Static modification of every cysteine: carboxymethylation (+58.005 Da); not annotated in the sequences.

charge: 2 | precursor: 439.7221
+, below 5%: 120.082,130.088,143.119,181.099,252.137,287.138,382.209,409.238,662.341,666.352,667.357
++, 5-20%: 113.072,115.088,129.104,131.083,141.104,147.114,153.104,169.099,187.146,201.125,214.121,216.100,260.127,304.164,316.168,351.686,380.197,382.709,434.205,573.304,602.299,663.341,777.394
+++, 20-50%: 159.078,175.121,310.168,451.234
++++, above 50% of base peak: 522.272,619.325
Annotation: 619.33 = y5, 522.27 = y4, 159.08 = b2, 451.23 = y3, 310.17 = y5++, 175.12 = y1, 169.10 = PA internal, 141.10 = PA-CO internal, 131.08 = a2, 380.20 = y7-H2O++, 351.69 = y6-H2O++, 602.30 = y5-NH3, 260.13 = b3, 316.17 = PAF internal, 434.21 = y3-NH3, 304.16 = y2, 777.39 = y7, 120.08 = imm(F), 287.14 = y2-NH3
Suggested sequence: TGTPAFER
Conf.: 99%
Modified residues: none
Chemical formula: C38H59N11O13
Calculated monoisotopic mass: 877.4294 Da
Precursor error: +0.3 ppm
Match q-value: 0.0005
Protein: Arachidonate 5-lipoxygenase-activating protein (ALOX5AP, P30356)
Species: Sus scrofa
Precursor neutral mass: 877.430 Da
Residues the ladder does not order: none

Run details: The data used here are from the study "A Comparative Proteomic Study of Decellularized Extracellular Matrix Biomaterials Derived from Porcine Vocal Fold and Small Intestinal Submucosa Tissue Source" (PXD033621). Material from Sus scrofa was analysed. Sample conditions: material: small intestinal submucosa; treatment: decellularized (commercial). Digestion protease: trypsin. Instrument of acquisition: Orbitrap Fusion.